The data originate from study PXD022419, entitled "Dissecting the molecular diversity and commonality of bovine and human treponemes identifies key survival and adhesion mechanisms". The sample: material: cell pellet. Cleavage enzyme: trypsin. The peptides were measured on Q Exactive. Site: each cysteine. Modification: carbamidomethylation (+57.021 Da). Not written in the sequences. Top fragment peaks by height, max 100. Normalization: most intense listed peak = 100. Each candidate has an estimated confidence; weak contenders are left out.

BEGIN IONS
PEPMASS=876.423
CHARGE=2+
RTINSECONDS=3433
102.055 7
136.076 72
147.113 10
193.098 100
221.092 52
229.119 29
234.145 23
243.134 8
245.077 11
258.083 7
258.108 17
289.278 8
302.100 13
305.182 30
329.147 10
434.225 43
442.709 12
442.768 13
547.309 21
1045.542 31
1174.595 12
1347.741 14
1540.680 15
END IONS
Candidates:
  GYIDEEGAEQIIEASK | 0.99
Molecular formula: C75H118N18O30; Theoretical neutral mass: 1750.8261 Da; Bond coverage: 7 of 15; Residues the ladder does not order: G1-Y2, I3-E5, E6-I11
Explained peaks: a2 193.098; imm. Y 136.076; b2 221.092; y4 434.225; y3 305.182; internal ID 229.119; y2 234.145; y5 547.309; internal EQ 258.108; y11 1174.595; internal DE 245.077; y1 147.113; internal AEQ 329.147; internal IE 243.134; imm. E 102.055